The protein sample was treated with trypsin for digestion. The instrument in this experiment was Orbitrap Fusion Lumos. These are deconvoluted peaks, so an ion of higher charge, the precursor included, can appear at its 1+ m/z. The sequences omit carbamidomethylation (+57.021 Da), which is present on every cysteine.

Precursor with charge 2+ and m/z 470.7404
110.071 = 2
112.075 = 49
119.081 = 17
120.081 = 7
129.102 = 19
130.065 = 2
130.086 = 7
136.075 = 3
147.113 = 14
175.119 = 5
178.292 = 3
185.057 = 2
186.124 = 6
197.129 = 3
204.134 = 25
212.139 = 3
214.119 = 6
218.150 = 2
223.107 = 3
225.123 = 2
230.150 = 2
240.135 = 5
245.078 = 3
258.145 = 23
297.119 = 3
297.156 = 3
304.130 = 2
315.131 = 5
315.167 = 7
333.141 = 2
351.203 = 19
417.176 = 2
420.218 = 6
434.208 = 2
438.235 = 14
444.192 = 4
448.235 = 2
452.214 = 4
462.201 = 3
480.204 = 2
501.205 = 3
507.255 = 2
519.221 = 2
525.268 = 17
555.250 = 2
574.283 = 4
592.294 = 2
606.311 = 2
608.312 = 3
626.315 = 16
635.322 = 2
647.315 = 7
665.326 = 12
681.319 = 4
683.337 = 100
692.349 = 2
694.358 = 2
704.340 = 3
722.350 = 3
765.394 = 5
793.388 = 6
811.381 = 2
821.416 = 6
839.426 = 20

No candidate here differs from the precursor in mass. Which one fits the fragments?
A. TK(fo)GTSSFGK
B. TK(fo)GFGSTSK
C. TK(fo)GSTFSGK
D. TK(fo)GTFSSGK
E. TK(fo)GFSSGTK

Select A (TK(fo)GTSSFGK).

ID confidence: 90%
Annotation: y1 (147.113) | y2 (204.134) | y3 (351.203) | y4 (438.235) | y5 (525.268) | y6 (626.315) | y7 (683.337) | y8 (839.426) | y8(2+) (420.218) | b2 (258.145) | b3 (315.167) | y1-H2O (129.102) | y1-NH3 (130.086) | y2-H2O (186.124) | y5-H2O (507.255) | y7-H2O (665.326) | y8-H2O (821.416) | b2-H2O (240.135) | b3-H2O (297.156) | a2 (230.150) | K(fo)G internal (214.119) | GTSS internal (333.141) | F immonium (120.081)